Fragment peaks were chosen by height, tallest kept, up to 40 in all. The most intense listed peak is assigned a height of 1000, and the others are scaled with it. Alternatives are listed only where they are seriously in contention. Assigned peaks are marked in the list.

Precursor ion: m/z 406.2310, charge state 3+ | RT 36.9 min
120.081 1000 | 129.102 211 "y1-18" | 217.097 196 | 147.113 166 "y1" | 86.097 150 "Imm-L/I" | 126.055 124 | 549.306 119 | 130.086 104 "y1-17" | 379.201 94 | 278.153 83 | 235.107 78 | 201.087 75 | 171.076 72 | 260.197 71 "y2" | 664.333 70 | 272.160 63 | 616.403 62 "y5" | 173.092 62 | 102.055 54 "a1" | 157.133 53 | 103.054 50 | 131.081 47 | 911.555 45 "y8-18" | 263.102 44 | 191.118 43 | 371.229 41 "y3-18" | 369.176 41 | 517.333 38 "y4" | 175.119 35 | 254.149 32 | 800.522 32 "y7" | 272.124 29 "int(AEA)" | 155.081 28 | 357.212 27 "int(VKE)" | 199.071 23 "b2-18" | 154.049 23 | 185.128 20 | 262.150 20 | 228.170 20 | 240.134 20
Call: ESAEAIVKEIK
Assignment confidence: secure, 99%
Modified residues: none | Molecular formula: C53H93N13O19 | Monoisotopic mass: 1215.6711 Da | Explained intensity: 30% | Backbone bonds with an ion: 5 of 10 | Taxon: Priestia megaterium | Observed mass: 1215.671 Da | Stretches of unproven order: E1-E4, A5-I6, K8-E9

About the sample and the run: organism=Priestia megaterium NBRC 15308 = ATCC 14581. Digestion was done with trypsin. For these measurements the instrument was Q Exactive.